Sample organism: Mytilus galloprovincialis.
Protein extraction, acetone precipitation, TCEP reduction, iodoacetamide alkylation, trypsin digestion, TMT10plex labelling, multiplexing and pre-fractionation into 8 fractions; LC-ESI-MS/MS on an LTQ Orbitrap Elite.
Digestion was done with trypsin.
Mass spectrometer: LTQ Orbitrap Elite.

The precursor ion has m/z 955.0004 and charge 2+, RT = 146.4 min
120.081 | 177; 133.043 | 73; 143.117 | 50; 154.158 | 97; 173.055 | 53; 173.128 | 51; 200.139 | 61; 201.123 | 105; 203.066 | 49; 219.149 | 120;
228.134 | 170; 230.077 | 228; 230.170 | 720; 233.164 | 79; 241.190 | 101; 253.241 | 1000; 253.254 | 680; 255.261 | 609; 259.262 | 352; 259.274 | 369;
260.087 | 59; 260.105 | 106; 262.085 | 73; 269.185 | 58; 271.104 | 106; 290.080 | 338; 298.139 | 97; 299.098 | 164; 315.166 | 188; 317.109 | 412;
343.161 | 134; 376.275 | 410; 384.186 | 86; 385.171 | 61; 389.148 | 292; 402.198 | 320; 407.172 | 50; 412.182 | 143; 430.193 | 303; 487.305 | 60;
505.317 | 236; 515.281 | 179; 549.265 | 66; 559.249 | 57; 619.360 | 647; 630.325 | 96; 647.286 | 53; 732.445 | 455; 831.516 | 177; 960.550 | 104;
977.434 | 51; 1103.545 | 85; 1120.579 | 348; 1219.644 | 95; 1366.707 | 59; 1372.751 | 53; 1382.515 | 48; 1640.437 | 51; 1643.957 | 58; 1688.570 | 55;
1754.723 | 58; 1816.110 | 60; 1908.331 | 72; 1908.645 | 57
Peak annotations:
  376.275 y1 +K(+229.16)
  505.317 y2 +E
  619.360 y3 +N
  732.445 y4 +I
  831.516 y5 +V
  960.550 y6 +E
  1120.579 y7 +C(+57.02)
  1219.644 y8 +V
  201.123 b2 +LS
  430.193 b5 +DGG
  487.305 y2-H2O
  298.139 b3-H2O
  412.182 b5-H2O
  173.128 a2
  402.198 a5
  228.134 internal GGI
  230.077 internal DGG
  260.087 internal SDG
  317.109 internal SDGG
  343.161 internal DGGI
  389.148 internal VC(+57.02)E
  407.172 internal FVC(+57.02)
  120.081 F immonium
  133.043 C(cam) immonium
  230.170 whole tag
Likeliest peptide: LSDGGIFVC(+57.02)EVINEK(+229.16)
Chance of being right: 99%
Alternatives: none in contention
Formula: C81[13C]4H138N19[15N]O27S | Calculated monoisotopic mass: 1907.9866 Da | Share of listed intensity explained: 50% | Bond coverage: 10 of 14 | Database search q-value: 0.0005 | Taxon: Mytilus galloprovincialis | Order not shown by the fragments: L1-S2, D3-G5, I6-F7